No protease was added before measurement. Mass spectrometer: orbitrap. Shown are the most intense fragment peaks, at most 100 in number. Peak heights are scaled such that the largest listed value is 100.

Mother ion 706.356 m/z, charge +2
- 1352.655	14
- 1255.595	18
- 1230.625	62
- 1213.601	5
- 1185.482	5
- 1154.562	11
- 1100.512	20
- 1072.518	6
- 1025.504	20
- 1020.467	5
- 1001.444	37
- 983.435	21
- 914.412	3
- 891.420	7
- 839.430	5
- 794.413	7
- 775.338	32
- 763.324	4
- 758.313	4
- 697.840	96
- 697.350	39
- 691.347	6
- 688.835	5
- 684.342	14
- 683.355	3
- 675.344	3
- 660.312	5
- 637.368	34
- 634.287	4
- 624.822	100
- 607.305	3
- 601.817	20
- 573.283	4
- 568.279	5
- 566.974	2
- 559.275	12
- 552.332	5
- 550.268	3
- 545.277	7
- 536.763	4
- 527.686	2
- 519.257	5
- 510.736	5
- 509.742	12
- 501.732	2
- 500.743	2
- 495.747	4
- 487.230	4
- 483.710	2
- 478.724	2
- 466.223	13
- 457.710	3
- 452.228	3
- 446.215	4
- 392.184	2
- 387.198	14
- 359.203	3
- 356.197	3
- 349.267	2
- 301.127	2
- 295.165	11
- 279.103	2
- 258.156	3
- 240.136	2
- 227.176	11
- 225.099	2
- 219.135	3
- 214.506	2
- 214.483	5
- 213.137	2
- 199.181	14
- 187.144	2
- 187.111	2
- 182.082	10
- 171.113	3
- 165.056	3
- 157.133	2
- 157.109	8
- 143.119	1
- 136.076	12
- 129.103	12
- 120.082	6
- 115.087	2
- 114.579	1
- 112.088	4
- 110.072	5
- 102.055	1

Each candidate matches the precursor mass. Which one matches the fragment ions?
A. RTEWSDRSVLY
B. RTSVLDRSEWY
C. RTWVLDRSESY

Pick A, RTEWSDRSVLY.

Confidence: secure, 99%
What each peak is: imm(E) (102.055); imm(R-NH3) (112.088); imm(Y) (136.076); y1 (182.082); b2 (258.156); y2 (295.165); a3 (359.203); b3 (387.198); b7-NH3^2 (457.710); b7^2 (466.223); b8^2 (509.742); b9-H2O^2 (550.268); b9^2 (559.275); b4 (573.283); b10-NH3^2 (607.305); y5 (637.368); b5 (660.312); prec-H2O^2 (697.350); prec-NH3^2 (697.840); b6-NH3 (758.313); b6 (775.338); y7 (839.430); b7-NH3 (914.412); b8-NH3 (1001.444); y8 (1025.504); b9-NH3 (1100.512); y9 (1154.562); b10-NH3 (1213.601); b10 (1230.625); y10 (1255.595)